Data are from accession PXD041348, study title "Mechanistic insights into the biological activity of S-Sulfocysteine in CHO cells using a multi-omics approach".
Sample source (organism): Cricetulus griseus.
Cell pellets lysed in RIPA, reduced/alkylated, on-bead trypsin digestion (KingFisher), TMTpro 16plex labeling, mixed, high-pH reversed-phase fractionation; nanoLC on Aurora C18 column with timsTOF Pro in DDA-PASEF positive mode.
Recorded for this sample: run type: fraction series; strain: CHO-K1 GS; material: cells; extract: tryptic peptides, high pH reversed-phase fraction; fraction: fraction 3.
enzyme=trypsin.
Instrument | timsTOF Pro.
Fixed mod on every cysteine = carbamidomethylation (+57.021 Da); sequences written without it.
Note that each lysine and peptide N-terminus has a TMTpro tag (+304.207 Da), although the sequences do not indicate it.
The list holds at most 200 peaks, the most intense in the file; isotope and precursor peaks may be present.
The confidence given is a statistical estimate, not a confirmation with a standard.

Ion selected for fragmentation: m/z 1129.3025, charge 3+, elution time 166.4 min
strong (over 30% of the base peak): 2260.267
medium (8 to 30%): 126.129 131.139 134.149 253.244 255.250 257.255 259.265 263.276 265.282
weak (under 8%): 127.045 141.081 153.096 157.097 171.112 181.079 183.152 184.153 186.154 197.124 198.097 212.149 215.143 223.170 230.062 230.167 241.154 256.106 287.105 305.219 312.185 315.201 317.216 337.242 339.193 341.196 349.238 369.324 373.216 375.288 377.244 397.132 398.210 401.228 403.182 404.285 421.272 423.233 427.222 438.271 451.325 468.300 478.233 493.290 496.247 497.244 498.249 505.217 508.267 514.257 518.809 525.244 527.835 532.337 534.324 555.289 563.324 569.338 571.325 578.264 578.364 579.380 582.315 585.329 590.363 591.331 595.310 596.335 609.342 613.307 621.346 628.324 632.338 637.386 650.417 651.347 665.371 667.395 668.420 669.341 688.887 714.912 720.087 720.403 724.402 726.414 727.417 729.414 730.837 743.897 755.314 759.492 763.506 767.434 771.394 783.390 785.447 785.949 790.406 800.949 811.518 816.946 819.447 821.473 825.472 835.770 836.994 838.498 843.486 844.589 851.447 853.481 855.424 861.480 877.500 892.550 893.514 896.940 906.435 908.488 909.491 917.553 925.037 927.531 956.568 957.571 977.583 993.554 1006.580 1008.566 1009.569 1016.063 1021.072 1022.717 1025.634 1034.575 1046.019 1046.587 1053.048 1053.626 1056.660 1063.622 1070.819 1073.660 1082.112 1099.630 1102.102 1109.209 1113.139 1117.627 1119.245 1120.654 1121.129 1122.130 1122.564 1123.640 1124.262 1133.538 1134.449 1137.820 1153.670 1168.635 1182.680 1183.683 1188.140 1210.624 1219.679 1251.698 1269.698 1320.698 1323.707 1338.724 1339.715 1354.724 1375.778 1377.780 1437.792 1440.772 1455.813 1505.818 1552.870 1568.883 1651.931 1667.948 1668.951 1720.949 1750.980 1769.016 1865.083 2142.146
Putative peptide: VEGGPVPLESSVLVTIEPAGSGPALGVTPPVR
Conf.: 60%
Measured neutral mass: 3384.886 Da
Peak identities:
ion	m/z
y4	468.300
y5	569.338
y6	668.420
y11	1063.622
y15	1375.778
b1	404.285
b6	843.486
b8	1053.626
b9	1182.680
b10	1269.698
b12	1455.813
b13	1568.883
b14	1667.948
b15	1769.016
y11-NH3	1046.587
y16-H2O^2	743.897
y17-NH3^2	800.949
y21-H2O^2	1006.580
b5-H2O	726.414
b6-H2O	825.472
b10-H2O	1251.698
b11-H2O	1338.724
b12-H2O	1437.792
b15-H2O	1750.980
a8	1025.634
precursor-NH3^3	1123.640
cleaved tag	305.219
reporter ion	126.129
reporter ion	131.139
reporter ion	134.149
b5-H2O isotope	727.417
b9 isotope	1183.683
b14 isotope	1668.951